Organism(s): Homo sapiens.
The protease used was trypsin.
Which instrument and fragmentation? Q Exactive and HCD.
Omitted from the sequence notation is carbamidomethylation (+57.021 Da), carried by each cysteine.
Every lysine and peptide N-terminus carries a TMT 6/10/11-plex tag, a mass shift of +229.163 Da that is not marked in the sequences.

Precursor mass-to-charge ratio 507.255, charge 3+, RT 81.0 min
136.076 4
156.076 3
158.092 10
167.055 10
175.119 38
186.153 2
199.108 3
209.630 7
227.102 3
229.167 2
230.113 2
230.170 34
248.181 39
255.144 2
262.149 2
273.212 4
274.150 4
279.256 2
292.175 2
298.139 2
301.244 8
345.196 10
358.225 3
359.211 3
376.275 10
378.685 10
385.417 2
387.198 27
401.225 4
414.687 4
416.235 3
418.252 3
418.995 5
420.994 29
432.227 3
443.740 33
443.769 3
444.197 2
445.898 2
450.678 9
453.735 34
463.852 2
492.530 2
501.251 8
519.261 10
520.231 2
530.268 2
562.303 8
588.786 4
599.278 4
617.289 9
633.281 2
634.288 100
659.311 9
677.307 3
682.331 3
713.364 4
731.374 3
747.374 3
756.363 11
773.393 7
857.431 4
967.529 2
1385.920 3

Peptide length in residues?
11 residues long.

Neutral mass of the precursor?
Subtract 1.00728 from the m/z and multiply the result by 3: 1518.743 Da.

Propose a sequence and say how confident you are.
1. DSSDLPEESRR (confidence 0.99)

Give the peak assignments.
b4+ 634.288, y1+ 175.119, tag ion 230.170, y7++ 443.740, y6++ 387.198, y6-NH3+ 756.363, y1-NH3+ 158.092, b1+ 345.196, y6-NH3++ 378.685, b3+ 519.261, y5-NH3+ 659.311, y8++ 501.251, y6+ 773.393, y3++ 209.630, y3-NH3+ 401.225, internal PEESR 599.278, y4++ 274.150, y3+ 418.252, internal PE 227.102, b5+ 747.374, internal PE-CO 199.108, b2+ 432.227, y4-NH3+ 530.268

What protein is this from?
Intraflagellar transport protein 140 homolog (IFT140, Q96RY7), residues 1179 to 1189.

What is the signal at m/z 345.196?
The annotation at m/z 345.196 is b1+, which stands for the first residue (D), charge 1+.

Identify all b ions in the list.
b1, b2, b3, b4 and b5.

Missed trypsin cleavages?
1, after R10.